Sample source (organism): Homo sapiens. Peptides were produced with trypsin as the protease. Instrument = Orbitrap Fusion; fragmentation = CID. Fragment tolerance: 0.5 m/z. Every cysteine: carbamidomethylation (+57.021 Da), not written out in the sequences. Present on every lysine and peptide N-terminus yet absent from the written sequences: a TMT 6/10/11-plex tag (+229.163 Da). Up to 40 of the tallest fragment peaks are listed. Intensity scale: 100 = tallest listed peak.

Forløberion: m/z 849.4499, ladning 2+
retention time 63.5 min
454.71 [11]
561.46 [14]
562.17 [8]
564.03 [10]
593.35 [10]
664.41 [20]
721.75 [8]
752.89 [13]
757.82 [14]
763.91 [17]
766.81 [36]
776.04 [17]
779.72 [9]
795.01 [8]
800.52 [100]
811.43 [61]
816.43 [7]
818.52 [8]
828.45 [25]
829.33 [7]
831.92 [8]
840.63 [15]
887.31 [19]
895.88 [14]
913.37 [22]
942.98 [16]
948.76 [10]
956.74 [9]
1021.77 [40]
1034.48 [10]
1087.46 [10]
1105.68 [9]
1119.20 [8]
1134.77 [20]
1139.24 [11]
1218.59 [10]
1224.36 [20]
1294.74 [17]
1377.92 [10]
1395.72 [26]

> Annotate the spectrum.
b3 = 593.35, b4 = 664.41, b11++ = 766.81, b5 = 811.43, prec-H2O++ = 840.63, y7 = 887.31, b7 = 1021.77, y8 = 1034.48, y9 = 1105.68, b8 = 1134.77, y10 = 1218.59, b9 = 1294.74, b10 = 1395.72

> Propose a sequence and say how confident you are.
YSIAFPLLCTHF
Assignment confidence: 0.99
Runners-up: none close

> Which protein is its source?
Nck-associated protein 1 (NCKAP1, Q9Y2A7), residues 565 to 576.

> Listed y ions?
y7, y8, y9 and y10.